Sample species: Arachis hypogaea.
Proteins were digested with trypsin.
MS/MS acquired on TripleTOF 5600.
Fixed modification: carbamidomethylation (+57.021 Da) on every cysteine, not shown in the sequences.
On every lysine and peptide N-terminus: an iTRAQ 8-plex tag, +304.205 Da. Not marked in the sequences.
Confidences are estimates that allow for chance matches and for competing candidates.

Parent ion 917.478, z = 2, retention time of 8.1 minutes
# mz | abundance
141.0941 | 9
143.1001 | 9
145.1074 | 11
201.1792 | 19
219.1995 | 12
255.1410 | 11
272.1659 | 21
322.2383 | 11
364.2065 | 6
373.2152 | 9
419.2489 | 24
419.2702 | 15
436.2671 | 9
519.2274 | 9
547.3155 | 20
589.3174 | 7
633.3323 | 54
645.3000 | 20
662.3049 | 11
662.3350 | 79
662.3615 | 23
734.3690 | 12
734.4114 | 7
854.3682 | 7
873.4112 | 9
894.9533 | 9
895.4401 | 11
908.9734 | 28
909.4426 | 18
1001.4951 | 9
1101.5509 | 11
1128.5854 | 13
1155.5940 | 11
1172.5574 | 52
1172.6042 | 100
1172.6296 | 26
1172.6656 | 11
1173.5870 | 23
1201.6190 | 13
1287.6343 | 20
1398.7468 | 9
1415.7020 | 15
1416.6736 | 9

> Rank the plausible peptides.
1) NQDPNQVTPYTPR - 0.99

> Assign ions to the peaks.
y3 at 373.2152 | y5 at 633.3323 | y6 at 734.3690 | y10 at 1172.6042 | y11 at 1287.6343 | y12 at 1415.7020 | b1 at 419.2489 | b2 at 547.3155 | b3 at 662.3350 | b6 at 1001.4951 | b8 at 1201.6190 | y2-NH3 at 255.1410 | y10-NH3 at 1155.5940 | prec-NH3^2 at 908.9734

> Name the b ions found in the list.
b1, b2, b3, b6 and b8.